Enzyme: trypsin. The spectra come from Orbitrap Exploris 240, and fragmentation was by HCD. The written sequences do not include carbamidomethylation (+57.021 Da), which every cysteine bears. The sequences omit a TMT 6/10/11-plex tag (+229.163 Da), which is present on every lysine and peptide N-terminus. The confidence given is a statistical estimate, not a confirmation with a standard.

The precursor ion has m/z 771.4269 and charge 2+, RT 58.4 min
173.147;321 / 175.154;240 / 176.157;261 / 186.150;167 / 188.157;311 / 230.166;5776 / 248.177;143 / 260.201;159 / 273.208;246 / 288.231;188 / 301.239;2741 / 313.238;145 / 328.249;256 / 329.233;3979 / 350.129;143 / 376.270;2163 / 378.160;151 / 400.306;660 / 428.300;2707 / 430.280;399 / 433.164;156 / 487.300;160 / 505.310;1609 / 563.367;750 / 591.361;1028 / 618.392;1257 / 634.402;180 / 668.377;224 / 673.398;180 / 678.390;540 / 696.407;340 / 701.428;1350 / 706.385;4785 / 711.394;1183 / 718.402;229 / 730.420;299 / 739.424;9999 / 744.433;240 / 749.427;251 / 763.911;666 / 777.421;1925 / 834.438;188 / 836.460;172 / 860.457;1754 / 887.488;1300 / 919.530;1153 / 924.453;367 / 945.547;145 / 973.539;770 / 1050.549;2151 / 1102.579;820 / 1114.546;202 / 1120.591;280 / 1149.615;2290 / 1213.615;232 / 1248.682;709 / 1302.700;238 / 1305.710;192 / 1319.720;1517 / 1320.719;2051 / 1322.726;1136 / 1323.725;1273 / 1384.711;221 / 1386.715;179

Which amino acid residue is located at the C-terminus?
K (lysine).

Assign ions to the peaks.
230.166 is whole tag | 301.239 is a1 | 329.233 is b1 | 350.129 is int. YDA | 376.270 is y1 | 378.160 is int. VYD | 400.306 is a2 | 428.300 is b2 | 487.300 is y2-H2O | 505.310 is y2 | 563.367 is a3 | 591.361 is b3 | 618.392 is y3 | 678.390 is a4 | 701.428 is y4-CH4SO | 706.385 is b4 | 739.424 is precursor-CH4SO^2 | 749.427 is a5 | 777.421 is b5 | 836.460 is y5 | 860.457 is b6-CH4SO | 887.488 is y6-CH4SO | 924.453 is b6 | 973.539 is b7-CH4SO | 1050.549 is y7-CH4SO | 1102.579 is b8-CH4SO | 1114.546 is y7 | 1149.615 is y8-CH4SO | 1213.615 is y8

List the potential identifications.
VVYDAM(+15.99)IEK (99%)

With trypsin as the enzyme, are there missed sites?
Zero.

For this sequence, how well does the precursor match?
m/z (calc) = 771.4361; error = -11.9 ppm.

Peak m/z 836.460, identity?
m/z 836.460 is labelled y5, which refers to the last 5 residues (AMIEK), charge 1+.

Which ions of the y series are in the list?
y1, y2, y3, y5, y7 and y8.